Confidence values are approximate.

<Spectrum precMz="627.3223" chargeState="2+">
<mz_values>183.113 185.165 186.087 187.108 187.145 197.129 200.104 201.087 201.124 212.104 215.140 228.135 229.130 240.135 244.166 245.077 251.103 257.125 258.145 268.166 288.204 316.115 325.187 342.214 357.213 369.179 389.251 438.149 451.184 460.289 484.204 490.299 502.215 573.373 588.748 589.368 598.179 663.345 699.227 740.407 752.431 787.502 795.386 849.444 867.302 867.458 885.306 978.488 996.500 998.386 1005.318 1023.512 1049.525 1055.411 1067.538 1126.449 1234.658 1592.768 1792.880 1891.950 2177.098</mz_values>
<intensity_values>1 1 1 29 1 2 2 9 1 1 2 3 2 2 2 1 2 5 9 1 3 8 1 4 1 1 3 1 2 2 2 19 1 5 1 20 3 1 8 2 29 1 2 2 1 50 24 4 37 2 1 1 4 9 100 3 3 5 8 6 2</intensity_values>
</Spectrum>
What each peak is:
m/z 288.20: y2 +LR
m/z 389.25: y3 +T
m/z 490.30: y4 +T
m/z 589.37: y5 +V
m/z 752.43: y6 +Y
m/z 867.46: y7 +D
m/z 996.50: y8 +E
m/z 1067.54: y9 +A
m/z 187.11: b2 +SV
m/z 258.15: b3 +A
m/z 502.22: b5 +ED
m/z 849.44: y7-H2O
m/z 978.49: y8-H2O
m/z 1049.53: y9-H2O
m/z 240.14: b3-H2O
m/z 369.18: b4-H2O
m/z 484.20: b5-H2O
m/z 183.11: internal VT-H2O
m/z 187.15: internal TL-CO
m/z 197.13: internal TL-H2O
m/z 201.09: internal AE
m/z 201.12: internal VT
m/z 215.14: internal TL
m/z 245.08: internal ED
m/z 316.12: internal AED
Matches:
1. SVAEDYVTTLR (99%)
Mods: none | Theoretical neutral mass: 1252.6299 Da | Backbone bonds with an ion: 8 of 10 | Order not shown by the fragments: S1-V2, L10-R11

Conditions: The sample was obtained from Saccharomyces cerevisiae. The study asks whether structural motifs in yeast nucleoporins drive co-translational assembly of nuclear pore subcomplexes. Quantitative mass spectrometry of StrepII-tagged Nsp1 pull-downs compared complex composition between Nup57 wild-type and Nup57 mutant strains (alpha-beta domain deletion and CCS1 chimeras with Nup82). Experimental condition: material: affinity pull-down eluate. The proteins had been digested by trypsin. For these measurements the instrument was Orbitrap Fusion Lumos. Charge deconvolution was applied to those fragments whose charge was readable.